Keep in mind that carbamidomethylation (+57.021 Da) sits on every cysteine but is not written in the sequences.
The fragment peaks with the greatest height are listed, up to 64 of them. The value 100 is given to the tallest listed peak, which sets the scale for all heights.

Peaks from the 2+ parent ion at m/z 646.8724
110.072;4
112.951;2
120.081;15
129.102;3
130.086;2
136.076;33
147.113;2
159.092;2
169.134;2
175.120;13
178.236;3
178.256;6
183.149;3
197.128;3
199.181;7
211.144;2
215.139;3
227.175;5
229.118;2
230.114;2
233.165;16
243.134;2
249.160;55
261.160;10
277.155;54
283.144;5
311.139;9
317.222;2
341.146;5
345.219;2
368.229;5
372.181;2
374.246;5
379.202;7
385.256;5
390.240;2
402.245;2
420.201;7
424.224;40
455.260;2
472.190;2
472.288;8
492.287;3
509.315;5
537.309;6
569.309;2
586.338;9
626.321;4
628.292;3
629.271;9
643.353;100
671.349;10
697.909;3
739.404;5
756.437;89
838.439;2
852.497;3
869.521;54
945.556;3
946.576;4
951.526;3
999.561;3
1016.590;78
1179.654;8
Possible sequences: {"LYFLLGNSPLR": "firm"}
Bond coverage: 8 of 10
Protein match: Uncharacterized protein (Moth_1802, Q2RHI7)
Species: Moorella thermoacetica
Neutral mass: 1291.730 Da
Peak annotations: y6 643.35; y7 756.44; y9 1016.59; a2 249.16; b2 277.16; y8 869.52; b3 424.22; immonium Y 136.08; internal-FL-28 233.17; immonium F 120.08; y1 175.12; internal-FL 261.16; internal-YF 311.14; y10 1179.65; y4 472.29; internal-LL-28 199.18; b4 537.31; y3-17 368.23; y3 385.26; a4 509.32; internal-YF-28 283.14; internal-LL 227.18; y7-17 739.40; internal-FLL 374.25; y6-17 626.32; y9-17 999.56; y8-17 852.50; internal-PL-28 183.15; y4-17 455.26; internal-PL 211.14; y5-17 569.31

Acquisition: Sample: Moorella thermoacetica ATCC 39073. Experimental condition: strain: ATCC 39073. The digesting enzyme was trypsin. Spectra were acquired by HCD fragmentation; the instrument was Orbitrap Fusion Lumos.